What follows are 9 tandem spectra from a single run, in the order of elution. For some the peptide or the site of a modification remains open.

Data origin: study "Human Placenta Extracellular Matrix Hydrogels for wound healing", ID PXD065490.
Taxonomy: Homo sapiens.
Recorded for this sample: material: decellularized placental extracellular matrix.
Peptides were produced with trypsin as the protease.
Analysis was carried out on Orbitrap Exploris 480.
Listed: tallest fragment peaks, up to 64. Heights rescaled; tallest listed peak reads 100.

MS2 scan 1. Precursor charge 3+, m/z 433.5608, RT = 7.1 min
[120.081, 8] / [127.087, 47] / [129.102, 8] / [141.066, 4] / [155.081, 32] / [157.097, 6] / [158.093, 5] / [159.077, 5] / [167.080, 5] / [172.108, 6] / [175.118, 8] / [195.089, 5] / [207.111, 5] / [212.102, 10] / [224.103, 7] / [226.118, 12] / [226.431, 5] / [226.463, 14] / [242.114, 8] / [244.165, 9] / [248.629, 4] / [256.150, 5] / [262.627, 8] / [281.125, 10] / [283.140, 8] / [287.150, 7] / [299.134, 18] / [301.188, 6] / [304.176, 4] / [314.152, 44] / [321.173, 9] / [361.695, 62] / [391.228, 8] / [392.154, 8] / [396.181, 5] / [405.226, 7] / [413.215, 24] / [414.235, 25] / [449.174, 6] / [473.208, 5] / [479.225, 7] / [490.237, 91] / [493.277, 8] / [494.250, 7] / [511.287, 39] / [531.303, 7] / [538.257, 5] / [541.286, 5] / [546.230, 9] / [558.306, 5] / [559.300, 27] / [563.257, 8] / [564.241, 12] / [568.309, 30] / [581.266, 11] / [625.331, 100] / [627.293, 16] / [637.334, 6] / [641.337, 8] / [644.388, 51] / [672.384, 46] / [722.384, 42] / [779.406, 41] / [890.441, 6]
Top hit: FRAPSIHGGSGGR (0.80)
Interpreted peaks:
[120.081, 8] (immonium F) / [127.087, 47] (?) / [129.102, 8] (?) / [141.066, 4] (?) / [155.081, 32] (?) / [157.097, 6] (?) / [158.093, 5] (y1-NH3) / [159.077, 5] (?) / [167.080, 5] (?) / [172.108, 6] (?) / [175.118, 8] (y1) / [195.089, 5] (?) / [207.111, 5] (?) / [212.102, 10] (?) / [224.103, 7] (?) / [226.118, 12] (?) / [226.431, 5] (?) / [226.463, 14] (?) / [242.114, 8] (?) / [244.165, 9] (?) / [248.629, 4] (?) / [256.150, 5] (?) / [262.627, 8] (?) / [281.125, 10] (?) / [283.140, 8] (?) / [287.150, 7] (b2-NH3) / [299.134, 18] (?) / [301.188, 6] (?) / [304.176, 4] (b2) / [314.152, 44] (y7²⁺) / [321.173, 9] (?) / [361.695, 62] (y8-H2O²⁺) / [391.228, 8] (?) / [392.154, 8] (?) / [396.181, 5] (?) / [405.226, 7] (b7²⁺) / [413.215, 24] (?) / [414.235, 25] (?) / [449.174, 6] (?) / [473.208, 5] (y6-NH3) / [479.225, 7] (?) / [490.237, 91] (y6) / [493.277, 8] (?) / [494.250, 7] (?) / [511.287, 39] (?) / [531.303, 7] (a5) / [538.257, 5] (?) / [541.286, 5] (b5-H2O) / [546.230, 9] (?) / [558.306, 5] (?) / [559.300, 27] (b5) / [563.257, 8] (?) / [564.241, 12] (?) / [568.309, 30] (?) / [581.266, 11] (?) / [625.331, 100] (?) / [627.293, 16] (y7) / [637.334, 6] (?) / [641.337, 8] (?) / [644.388, 51] (a6) / [672.384, 46] (b6) / [722.384, 42] (?) / [779.406, 41] (?) / [890.441, 6] (?)

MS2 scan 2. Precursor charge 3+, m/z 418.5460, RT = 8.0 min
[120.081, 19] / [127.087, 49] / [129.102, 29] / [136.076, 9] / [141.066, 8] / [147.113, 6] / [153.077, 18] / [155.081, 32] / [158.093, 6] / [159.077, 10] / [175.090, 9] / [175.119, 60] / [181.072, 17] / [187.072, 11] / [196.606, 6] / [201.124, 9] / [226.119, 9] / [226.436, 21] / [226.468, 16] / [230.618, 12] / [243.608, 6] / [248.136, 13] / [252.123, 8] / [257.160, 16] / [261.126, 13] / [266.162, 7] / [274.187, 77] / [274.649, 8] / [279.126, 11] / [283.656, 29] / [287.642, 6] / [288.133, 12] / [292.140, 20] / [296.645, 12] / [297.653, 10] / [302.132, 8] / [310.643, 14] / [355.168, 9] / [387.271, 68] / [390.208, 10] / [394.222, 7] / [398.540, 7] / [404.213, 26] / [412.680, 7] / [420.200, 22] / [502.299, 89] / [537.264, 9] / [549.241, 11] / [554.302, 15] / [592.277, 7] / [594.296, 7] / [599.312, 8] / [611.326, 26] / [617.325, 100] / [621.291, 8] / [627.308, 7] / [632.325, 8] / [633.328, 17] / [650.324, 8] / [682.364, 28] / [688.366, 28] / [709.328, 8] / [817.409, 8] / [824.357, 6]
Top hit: unassigned

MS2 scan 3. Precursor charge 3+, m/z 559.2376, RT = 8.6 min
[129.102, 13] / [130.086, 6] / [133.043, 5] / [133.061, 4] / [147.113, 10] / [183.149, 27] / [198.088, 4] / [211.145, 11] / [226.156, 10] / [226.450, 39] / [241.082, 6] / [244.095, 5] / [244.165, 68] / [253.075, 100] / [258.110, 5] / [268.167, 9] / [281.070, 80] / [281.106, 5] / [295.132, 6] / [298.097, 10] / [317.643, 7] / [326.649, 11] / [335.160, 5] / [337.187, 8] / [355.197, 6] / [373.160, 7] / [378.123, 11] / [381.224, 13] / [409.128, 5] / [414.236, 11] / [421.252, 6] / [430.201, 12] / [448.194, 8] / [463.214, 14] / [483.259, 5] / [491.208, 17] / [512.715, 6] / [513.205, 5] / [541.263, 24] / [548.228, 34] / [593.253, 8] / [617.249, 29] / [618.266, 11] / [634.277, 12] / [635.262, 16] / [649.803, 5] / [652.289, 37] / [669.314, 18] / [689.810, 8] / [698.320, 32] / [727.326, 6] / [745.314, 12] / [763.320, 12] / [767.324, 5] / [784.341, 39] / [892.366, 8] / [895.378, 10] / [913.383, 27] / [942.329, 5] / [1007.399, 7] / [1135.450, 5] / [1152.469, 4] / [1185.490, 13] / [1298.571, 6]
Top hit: C(+39.99)HPLGSQEDQC(+57.02)HPK (0.75)
Interpreted peaks:
[129.102, 13] (y1-H2O) / [130.086, 6] (y1-NH3) / [133.043, 5] (immonium C(cam)) / [133.061, 4] (?) / [147.113, 10] (y1) / [183.149, 27] (internal PL-CO) / [198.088, 4] (?) / [211.145, 11] (internal PL) / [226.156, 10] (y2-H2O) / [226.450, 39] (?) / [241.082, 6] (?) / [244.095, 5] (internal DQ) / [244.165, 68] (y2) / [253.075, 100] (a2) / [258.110, 5] (internal QE) / [268.167, 9] (internal PLG) / [281.070, 80] (b2) / [281.106, 5] (?) / [295.132, 6] (?) / [298.097, 10] (internal C(+57.02)H) / [317.643, 7] (?) / [326.649, 11] (y5-NH3²⁺) / [335.160, 5] (y5²⁺) / [337.187, 8] (?) / [355.197, 6] (internal PLGS) / [373.160, 7] (b7-H2O²⁺) / [378.123, 11] (b3) / [381.224, 13] (y3) / [409.128, 5] (?) / [414.236, 11] (?) / [421.252, 6] (?) / [430.201, 12] (?) / [448.194, 8] (y7-H2O²⁺) / [463.214, 14] (a4) / [483.259, 5] (internal PLGSQ) / [491.208, 17] (b4) / [512.715, 6] (y8-NH3²⁺) / [513.205, 5] (?) / [541.263, 24] (?) / [548.228, 34] (b5) / [593.253, 8] (y10²⁺) / [617.249, 29] (b6-H2O) / [618.266, 11] (?) / [634.277, 12] (?) / [635.262, 16] (b6) / [649.803, 5] (?) / [652.289, 37] (y5-NH3) / [669.314, 18] (y5) / [689.810, 8] (y12-NH3²⁺) / [698.320, 32] (y12²⁺) / [727.326, 6] (?) / [745.314, 12] (b7-H2O) / [763.320, 12] (b7) / [767.324, 5] (?) / [784.341, 39] (y6) / [892.366, 8] (b8) / [895.378, 10] (y7-H2O) / [913.383, 27] (y7) / [942.329, 5] (?) / [1007.399, 7] (b9) / [1135.450, 5] (b10) / [1152.469, 4] (?) / [1185.490, 13] (y10) / [1298.571, 6] (y11)

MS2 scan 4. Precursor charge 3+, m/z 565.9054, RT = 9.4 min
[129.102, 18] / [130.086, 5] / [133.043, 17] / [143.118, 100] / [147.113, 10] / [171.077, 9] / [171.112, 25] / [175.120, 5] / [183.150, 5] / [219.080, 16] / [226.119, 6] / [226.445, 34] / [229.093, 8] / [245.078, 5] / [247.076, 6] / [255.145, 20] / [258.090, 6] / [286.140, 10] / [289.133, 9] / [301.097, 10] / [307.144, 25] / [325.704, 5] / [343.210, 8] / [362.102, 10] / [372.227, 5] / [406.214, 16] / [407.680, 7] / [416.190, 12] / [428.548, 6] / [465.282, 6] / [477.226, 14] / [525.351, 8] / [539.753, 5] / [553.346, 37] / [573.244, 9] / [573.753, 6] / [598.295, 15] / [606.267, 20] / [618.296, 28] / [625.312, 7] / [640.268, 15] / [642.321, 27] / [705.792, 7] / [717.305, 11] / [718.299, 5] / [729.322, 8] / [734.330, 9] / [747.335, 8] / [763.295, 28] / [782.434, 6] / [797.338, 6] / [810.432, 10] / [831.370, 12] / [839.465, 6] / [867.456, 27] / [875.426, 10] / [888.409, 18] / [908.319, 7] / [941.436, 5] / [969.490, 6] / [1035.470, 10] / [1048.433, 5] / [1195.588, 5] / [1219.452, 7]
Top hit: AVDMDEC(+57.02)KEPDVC(+57.02)K (0.99)
Monoisotopic mass: 1694.6950 Da | Explained intensity: 44% | Cleavage: one end was not made by the enzyme
Interpreted peaks:
[129.102, 18] (y1-H2O) / [130.086, 5] (y1-NH3) / [133.043, 17] (immonium C(cam)) / [143.118, 100] (a2) / [147.113, 10] (y1) / [171.077, 9] (?) / [171.112, 25] (b2) / [175.120, 5] (?) / [183.150, 5] (?) / [219.080, 16] (?) / [226.119, 6] (?) / [226.445, 34] (?) / [229.093, 8] (?) / [245.078, 5] (?) / [247.076, 6] (?) / [255.145, 20] (?) / [258.090, 6] (?) / [286.140, 10] (b3) / [289.133, 9] (y2-H2O) / [301.097, 10] (?) / [307.144, 25] (y2) / [325.704, 5] (?) / [343.210, 8] (?) / [362.102, 10] (internal DMD) / [372.227, 5] (?) / [406.214, 16] (y3) / [407.680, 7] (?) / [416.190, 12] (?) / [428.548, 6] (?) / [465.282, 6] (?) / [477.226, 14] (?) / [525.351, 8] (?) / [539.753, 5] (?) / [553.346, 37] (?) / [573.244, 9] (?) / [573.753, 6] (y9-H2O²⁺) / [598.295, 15] (?) / [606.267, 20] (?) / [618.296, 28] (y5) / [625.312, 7] (?) / [640.268, 15] (y10²⁺) / [642.321, 27] (?) / [705.792, 7] (y11²⁺) / [717.305, 11] (?) / [718.299, 5] (?) / [729.322, 8] (y6-H2O) / [734.330, 9] (?) / [747.335, 8] (y6) / [763.295, 28] (y12²⁺) / [782.434, 6] (?) / [797.338, 6] (?) / [810.432, 10] (?) / [831.370, 12] (?) / [839.465, 6] (?) / [867.456, 27] (?) / [875.426, 10] (y7) / [888.409, 18] (?) / [908.319, 7] (?) / [941.436, 5] (?) / [969.490, 6] (?) / [1035.470, 10] (y8) / [1048.433, 5] (?) / [1195.588, 5] (?) / [1219.452, 7] (?)

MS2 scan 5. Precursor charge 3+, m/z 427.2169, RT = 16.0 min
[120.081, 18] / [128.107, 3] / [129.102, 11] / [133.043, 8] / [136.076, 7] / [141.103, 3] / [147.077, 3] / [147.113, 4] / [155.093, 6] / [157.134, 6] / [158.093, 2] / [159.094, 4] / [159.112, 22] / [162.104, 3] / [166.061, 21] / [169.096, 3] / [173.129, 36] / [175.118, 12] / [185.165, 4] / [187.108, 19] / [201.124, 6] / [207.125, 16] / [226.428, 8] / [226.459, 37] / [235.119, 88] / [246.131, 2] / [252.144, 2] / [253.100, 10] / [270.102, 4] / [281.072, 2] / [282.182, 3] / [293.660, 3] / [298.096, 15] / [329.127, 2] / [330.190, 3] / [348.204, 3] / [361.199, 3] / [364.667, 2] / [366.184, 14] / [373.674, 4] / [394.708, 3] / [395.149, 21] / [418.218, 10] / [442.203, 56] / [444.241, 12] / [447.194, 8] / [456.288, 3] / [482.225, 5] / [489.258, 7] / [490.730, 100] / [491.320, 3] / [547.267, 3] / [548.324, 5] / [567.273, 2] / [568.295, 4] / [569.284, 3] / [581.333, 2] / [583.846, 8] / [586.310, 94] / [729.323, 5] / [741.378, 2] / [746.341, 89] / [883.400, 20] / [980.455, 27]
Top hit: VSIPHC(+57.02)PAGWR (0.99)
Monoisotopic mass: 1278.6292 Da | Explained intensity: 75% | Cleavage: one end was not made by the enzyme
Interpreted peaks:
[120.081, 18] (?) / [128.107, 3] (?) / [129.102, 11] (?) / [133.043, 8] (immonium C(cam)) / [136.076, 7] (?) / [141.103, 3] (?) / [147.077, 3] (?) / [147.113, 4] (?) / [155.093, 6] (?) / [157.134, 6] (?) / [158.093, 2] (y1-NH3) / [159.094, 4] (immonium W) / [159.112, 22] (a2) / [162.104, 3] (?) / [166.061, 21] (?) / [169.096, 3] (b2-H2O) / [173.129, 36] (internal SI-CO) / [175.118, 12] (y1) / [185.165, 4] (?) / [187.108, 19] (b2) / [201.124, 6] (internal SI) / [207.125, 16] (internal PH-CO) / [226.428, 8] (?) / [226.459, 37] (?) / [235.119, 88] (internal PH) / [246.131, 2] (?) / [252.144, 2] (?) / [253.100, 10] (?) / [270.102, 4] (internal HC(+57.02)-CO) / [281.072, 2] (?) / [282.182, 3] (b3-H2O) / [293.660, 3] (y5²⁺) / [298.096, 15] (internal HC(+57.02)) / [329.127, 2] (internal C(+57.02)PA) / [330.190, 3] (?) / [348.204, 3] (internal IPH) / [361.199, 3] (y2) / [364.667, 2] (?) / [366.184, 14] (?) / [373.674, 4] (y6²⁺) / [394.708, 3] (?) / [395.149, 21] (internal PHC(+57.02)) / [418.218, 10] (y3) / [442.203, 56] (y7²⁺) / [444.241, 12] (?) / [447.194, 8] (?) / [456.288, 3] (?) / [482.225, 5] (?) / [489.258, 7] (y4) / [490.730, 100] (y8²⁺) / [491.320, 3] (?) / [547.267, 3] (y9²⁺) / [548.324, 5] (?) / [567.273, 2] (?) / [568.295, 4] (?) / [569.284, 3] (y5-NH3) / [581.333, 2] (?) / [583.846, 8] (?) / [586.310, 94] (y5) / [729.323, 5] (y6-NH3) / [741.378, 2] (?) / [746.341, 89] (y6) / [883.400, 20] (y7) / [980.455, 27] (y8)

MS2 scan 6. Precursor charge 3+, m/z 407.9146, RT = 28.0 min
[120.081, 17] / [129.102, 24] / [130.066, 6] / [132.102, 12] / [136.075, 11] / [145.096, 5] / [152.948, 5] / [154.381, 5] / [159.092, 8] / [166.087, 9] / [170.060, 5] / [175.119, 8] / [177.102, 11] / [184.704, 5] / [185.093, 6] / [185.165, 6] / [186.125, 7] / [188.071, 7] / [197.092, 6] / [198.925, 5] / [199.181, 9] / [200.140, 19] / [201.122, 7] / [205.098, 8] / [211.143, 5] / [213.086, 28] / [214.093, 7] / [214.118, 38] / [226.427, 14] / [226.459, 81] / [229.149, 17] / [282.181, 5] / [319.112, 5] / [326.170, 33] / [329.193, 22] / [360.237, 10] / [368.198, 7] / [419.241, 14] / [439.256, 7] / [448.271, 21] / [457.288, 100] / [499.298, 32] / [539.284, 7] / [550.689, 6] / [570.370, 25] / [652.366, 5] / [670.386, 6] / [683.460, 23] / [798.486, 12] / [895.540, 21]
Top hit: VNIPDLLPGRK (0.99)
Monoisotopic mass: 1220.7241 Da | Explained intensity: 47% | Cleavage: one end was not made by the enzyme
Interpreted peaks:
[120.081, 17] (?) / [129.102, 24] (y1-H2O) / [130.066, 6] (?) / [132.102, 12] (?) / [136.075, 11] (?) / [145.096, 5] (?) / [152.948, 5] (?) / [154.381, 5] (?) / [159.092, 8] (?) / [166.087, 9] (?) / [170.060, 5] (?) / [175.119, 8] (?) / [177.102, 11] (?) / [184.704, 5] (?) / [185.093, 6] (?) / [185.165, 6] (?) / [186.125, 7] (a2) / [188.071, 7] (?) / [197.092, 6] (b2-NH3) / [198.925, 5] (?) / [199.181, 9] (?) / [200.140, 19] (?) / [201.122, 7] (?) / [205.098, 8] (?) / [211.143, 5] (?) / [213.086, 28] (?) / [214.093, 7] (?) / [214.118, 38] (b2) / [226.427, 14] (?) / [226.459, 81] (?) / [229.149, 17] (y4²⁺) / [282.181, 5] (?) / [319.112, 5] (?) / [326.170, 33] (internal IPD) / [329.193, 22] (?) / [360.237, 10] (y3) / [368.198, 7] (?) / [419.241, 14] (?) / [439.256, 7] (internal IPDL) / [448.271, 21] (y8²⁺) / [457.288, 100] (y4) / [499.298, 32] (?) / [539.284, 7] (b5) / [550.689, 6] (?) / [570.370, 25] (y5) / [652.366, 5] (b6) / [670.386, 6] (?) / [683.460, 23] (y6) / [798.486, 12] (y7) / [895.540, 21] (y8)

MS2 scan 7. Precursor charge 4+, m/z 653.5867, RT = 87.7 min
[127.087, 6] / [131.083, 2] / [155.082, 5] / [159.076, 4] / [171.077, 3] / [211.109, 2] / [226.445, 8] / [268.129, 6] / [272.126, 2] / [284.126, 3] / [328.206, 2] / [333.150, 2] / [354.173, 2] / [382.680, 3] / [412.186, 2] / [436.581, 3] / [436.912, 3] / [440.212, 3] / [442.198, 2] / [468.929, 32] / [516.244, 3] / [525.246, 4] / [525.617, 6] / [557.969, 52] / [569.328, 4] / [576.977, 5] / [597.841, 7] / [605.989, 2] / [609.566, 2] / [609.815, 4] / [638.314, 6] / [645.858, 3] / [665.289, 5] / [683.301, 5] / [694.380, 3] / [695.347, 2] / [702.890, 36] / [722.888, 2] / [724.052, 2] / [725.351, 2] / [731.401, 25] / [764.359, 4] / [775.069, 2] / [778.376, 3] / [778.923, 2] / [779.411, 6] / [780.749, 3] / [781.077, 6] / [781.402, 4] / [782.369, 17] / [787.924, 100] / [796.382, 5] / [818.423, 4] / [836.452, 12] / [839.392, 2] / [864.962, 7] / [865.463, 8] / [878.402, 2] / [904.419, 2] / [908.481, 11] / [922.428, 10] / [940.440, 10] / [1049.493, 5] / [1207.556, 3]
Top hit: TGP(+15.99)P(+15.99)GPSGISGPP(+15.99)GPP(+15.99)GPAGKEGLRGPR (0.65)
Interpreted peaks:
[127.087, 6] (internal GP-CO) / [131.083, 2] (a2) / [155.082, 5] (internal GP) / [159.076, 4] (b2) / [171.077, 3] (internal GP(+15.99)) / [211.109, 2] (internal PP(+15.99)) / [226.445, 8] (?) / [268.129, 6] (internal P(+15.99)GP) / [272.126, 2] (b3) / [284.126, 3] (internal GP(+15.99)P(+15.99)) / [328.206, 2] (y6²⁺) / [333.150, 2] (?) / [354.173, 2] (?) / [382.680, 3] (?) / [412.186, 2] (internal P(+15.99)GPSG) / [436.581, 3] (y13³⁺) / [436.912, 3] (y13³⁺ iso1) / [440.212, 3] (?) / [442.198, 2] (b5) / [468.929, 32] (y14³⁺) / [516.244, 3] (?) / [525.246, 4] (?) / [525.617, 6] (y16³⁺) / [557.969, 52] (y17³⁺) / [569.328, 4] (y11²⁺) / [576.977, 5] (y18³⁺) / [597.841, 7] (y12²⁺) / [605.989, 2] (y19³⁺) / [609.566, 2] (?) / [609.815, 4] (?) / [638.314, 6] (?) / [645.858, 3] (?) / [665.289, 5] (b8-H2O) / [683.301, 5] (b8) / [694.380, 3] (y14-NH3²⁺) / [695.347, 2] (?) / [702.890, 36] (y14²⁺) / [722.888, 2] (y15-NH3²⁺) / [724.052, 2] (y23³⁺) / [725.351, 2] (?) / [731.401, 25] (y15²⁺) / [764.359, 4] (?) / [775.069, 2] (?) / [778.376, 3] (b9-H2O) / [778.923, 2] (y16-H2O²⁺) / [779.411, 6] (y16-NH3²⁺) / [780.749, 3] (y25³⁺) / [781.077, 6] (y25³⁺ iso1) / [781.402, 4] (?) / [782.369, 17] (?) / [787.924, 100] (y16²⁺) / [796.382, 5] (b9) / [818.423, 4] (y26³⁺) / [836.452, 12] (y17²⁺) / [839.392, 2] (?) / [864.962, 7] (y18²⁺) / [865.463, 8] (y18²⁺ iso1) / [878.402, 2] (?) / [904.419, 2] (?) / [908.481, 11] (y19²⁺) / [922.428, 10] (b11-H2O) / [940.440, 10] (b11) / [1049.493, 5] (?) / [1207.556, 3] (b14)

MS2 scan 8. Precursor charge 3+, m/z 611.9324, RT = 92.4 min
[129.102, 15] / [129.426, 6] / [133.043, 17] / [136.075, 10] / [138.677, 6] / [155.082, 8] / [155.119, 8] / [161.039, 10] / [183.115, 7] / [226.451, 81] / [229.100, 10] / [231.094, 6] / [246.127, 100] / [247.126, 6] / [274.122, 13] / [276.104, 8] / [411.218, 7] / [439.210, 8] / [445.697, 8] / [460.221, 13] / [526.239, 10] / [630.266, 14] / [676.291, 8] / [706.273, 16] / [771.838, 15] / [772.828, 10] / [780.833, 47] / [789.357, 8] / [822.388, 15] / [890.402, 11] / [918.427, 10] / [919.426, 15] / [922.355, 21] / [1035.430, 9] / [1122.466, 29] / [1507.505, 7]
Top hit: C(+57.02)LPGFHSLSEGGC(+57.02)RPC(+57.02) (0.90)
Monoisotopic mass: 1832.7756 Da | Explained intensity: 55% | Cleavage: one end was not made by the enzyme
Interpreted peaks:
[129.102, 15] (?) / [129.426, 6] (?) / [133.043, 17] (a1) / [136.075, 10] (?) / [138.677, 6] (?) / [155.082, 8] (internal PG) / [155.119, 8] (?) / [161.039, 10] (y1-H2O) / [183.115, 7] (?) / [226.451, 81] (?) / [229.100, 10] (?) / [231.094, 6] (?) / [246.127, 100] (a2) / [247.126, 6] (?) / [274.122, 13] (b2) / [276.104, 8] (y2) / [411.218, 7] (?) / [439.210, 8] (internal PGFH) / [445.697, 8] (?) / [460.221, 13] (?) / [526.239, 10] (internal PGFHS) / [630.266, 14] (y11²⁺) / [676.291, 8] (?) / [706.273, 16] (y6) / [771.838, 15] (y14-H2O²⁺) / [772.828, 10] (?) / [780.833, 47] (y14²⁺) / [789.357, 8] (?) / [822.388, 15] (?) / [890.402, 11] (?) / [918.427, 10] (?) / [919.426, 15] (?) / [922.355, 21] (y8) / [1035.430, 9] (y9) / [1122.466, 29] (y10) / [1507.505, 7] (?)

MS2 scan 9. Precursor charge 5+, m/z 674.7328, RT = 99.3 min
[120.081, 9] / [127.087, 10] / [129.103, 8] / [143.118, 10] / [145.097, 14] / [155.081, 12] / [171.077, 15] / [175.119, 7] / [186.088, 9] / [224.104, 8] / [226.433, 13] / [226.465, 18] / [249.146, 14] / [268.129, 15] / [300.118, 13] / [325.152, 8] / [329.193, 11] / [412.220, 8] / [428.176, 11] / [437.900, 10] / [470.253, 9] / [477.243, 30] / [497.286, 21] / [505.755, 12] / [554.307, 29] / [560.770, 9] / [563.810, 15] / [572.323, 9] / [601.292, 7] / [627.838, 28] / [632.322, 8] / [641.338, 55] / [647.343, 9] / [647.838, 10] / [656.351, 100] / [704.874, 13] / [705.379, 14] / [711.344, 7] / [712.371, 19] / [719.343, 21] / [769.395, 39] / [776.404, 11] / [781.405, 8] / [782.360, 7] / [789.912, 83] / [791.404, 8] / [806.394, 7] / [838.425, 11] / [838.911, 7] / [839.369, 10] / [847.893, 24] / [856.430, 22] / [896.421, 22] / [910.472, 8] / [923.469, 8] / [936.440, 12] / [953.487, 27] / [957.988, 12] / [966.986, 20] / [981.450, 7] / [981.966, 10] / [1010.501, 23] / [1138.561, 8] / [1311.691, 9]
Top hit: not identified